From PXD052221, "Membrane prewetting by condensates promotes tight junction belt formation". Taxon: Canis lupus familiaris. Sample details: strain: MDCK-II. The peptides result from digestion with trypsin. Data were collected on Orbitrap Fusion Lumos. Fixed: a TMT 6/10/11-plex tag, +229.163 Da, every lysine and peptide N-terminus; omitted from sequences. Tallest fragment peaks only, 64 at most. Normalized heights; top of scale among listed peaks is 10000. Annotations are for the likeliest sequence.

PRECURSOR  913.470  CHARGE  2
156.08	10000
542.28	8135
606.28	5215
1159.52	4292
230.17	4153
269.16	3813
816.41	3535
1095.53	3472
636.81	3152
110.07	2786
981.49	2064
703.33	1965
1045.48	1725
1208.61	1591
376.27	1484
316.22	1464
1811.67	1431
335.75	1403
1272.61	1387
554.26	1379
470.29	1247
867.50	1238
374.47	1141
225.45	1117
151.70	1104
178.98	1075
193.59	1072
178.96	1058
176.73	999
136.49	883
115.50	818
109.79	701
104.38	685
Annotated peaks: y1 at 156.08, y2 at 269.16, b3 at 606.28, b4 at 703.33, b5 at 816.41, b7 at 1045.48, b8 at 1159.52, b9 at 1272.61, b3-CH4SO at 542.28, b7-CH4SO at 981.49, b8-CH4SO at 1095.53, b9-CH4SO at 1208.61, a1 at 316.22, internal PLNDN at 554.26, imm. H at 110.07, intact tag at 230.17
Interpretation: NM(+15.99)DPLNDNIATLLH
How sure: 0.99
PTMs: oxidation on M2
Calculated monoisotopic mass: 1824.9243 Da
Intensity explained: 73%
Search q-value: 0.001
Protein match: Myosin-9 (MYH9, Q258K2)
Residues: 588-601
Protein's organism: Canis lupus
Precursor neutral mass: 1824.925 Da
Specificity: one end was not made by the enzyme